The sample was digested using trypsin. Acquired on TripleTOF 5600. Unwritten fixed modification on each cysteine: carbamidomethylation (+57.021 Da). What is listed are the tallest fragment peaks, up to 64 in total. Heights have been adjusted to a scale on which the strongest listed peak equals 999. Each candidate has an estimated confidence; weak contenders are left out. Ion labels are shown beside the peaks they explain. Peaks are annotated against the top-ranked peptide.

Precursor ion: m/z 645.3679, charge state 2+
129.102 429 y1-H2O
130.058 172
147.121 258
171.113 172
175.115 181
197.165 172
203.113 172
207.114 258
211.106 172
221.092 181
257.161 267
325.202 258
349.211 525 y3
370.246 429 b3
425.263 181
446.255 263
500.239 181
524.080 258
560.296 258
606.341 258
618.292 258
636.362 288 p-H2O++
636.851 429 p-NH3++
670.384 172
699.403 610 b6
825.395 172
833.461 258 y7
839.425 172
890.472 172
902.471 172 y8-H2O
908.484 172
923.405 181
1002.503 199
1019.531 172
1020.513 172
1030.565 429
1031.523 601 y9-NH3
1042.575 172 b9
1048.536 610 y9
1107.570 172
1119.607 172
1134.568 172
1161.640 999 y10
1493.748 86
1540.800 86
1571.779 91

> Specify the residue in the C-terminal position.
Residue: lysine (K).

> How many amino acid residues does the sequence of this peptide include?
Length: 11 residues.

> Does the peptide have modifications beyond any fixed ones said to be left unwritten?
No modification to report.

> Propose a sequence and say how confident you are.
KLQSEIEITTK (prob. 99%)

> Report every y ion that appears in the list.
y3, y7, y9 and y10.

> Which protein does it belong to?
Periplakin (A0A8C1TQK6), residues 1544 to 1554 (shared; other genes: 11).

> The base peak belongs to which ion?
Ion: y10. m/z: 1161.640. Corresponds to the last 10 residues (LQSEIEITTK), charge 1+.

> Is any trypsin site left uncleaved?
1 found, after K1.